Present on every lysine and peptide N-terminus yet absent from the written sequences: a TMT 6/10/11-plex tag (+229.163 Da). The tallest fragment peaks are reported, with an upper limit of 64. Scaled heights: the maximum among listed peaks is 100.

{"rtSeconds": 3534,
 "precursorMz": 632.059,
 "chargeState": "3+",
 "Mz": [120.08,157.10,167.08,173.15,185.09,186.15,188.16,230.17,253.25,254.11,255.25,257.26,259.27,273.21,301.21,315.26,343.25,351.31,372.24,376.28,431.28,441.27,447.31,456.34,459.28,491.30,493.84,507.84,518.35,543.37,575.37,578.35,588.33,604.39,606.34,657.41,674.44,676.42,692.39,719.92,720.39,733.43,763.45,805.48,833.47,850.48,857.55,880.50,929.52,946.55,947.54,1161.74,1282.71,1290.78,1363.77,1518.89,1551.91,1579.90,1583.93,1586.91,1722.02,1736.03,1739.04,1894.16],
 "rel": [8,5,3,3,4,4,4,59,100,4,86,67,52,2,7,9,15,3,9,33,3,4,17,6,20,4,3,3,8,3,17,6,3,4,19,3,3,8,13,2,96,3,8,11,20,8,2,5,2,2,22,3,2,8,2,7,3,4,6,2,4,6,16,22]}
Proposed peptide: LLSNKFELDK, probability 90%
PTMs: only the fixed ones
Calculated mass: 1893.1544 Da
Intensity explained: 22%
Source protein: EF-hand domain-containing protein (KIW84_074077, A0A9D4VT33)
Protein positions: 242-251
Precursor neutral mass: 1893.155 Da
Order not shown by the fragments: none
Labelled peaks: 376.28 [y_1], 491.30 [y_2], 604.39 [y_3], 733.43 [y_4], 880.50 [y_5], 719.92 [y_8++], 1551.91 [y_9], 343.25 [b_1], 456.34 [b_2], 543.37 [b_3], 657.41 [b_4], 507.84 [b_5++], 1161.74 [b_6], 1290.78 [b_7], 1518.89 [b_9], 315.26 [a_1], 1894.16 [parent], 120.08 [imm. F], 230.17 [whole tag]
Looks chimeric with: AASFNIIPSSTGAAK (3+, m/z 631.70): 372.24 [b_2], 447.31 [y_2], 459.28 [b_3], 518.35 [y_3], 575.37 [y_4], 606.34 [b_4], 676.42 [y_5], 720.39 [b_5], 763.45 [y_6], 833.47 [b_6], 850.48 [y_7], 946.55 [b_7], 947.54 [y_8]

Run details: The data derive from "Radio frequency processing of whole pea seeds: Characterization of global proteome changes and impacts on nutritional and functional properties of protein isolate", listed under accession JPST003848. The biological source of the sample is Lathyrus oleraceus subsp. oleraceus. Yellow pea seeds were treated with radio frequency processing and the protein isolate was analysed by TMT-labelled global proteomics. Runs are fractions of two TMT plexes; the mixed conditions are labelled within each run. Sample conditions: material: seed protein isolate. Digestion of the proteins employed trypsin. Recorded on Q Exactive.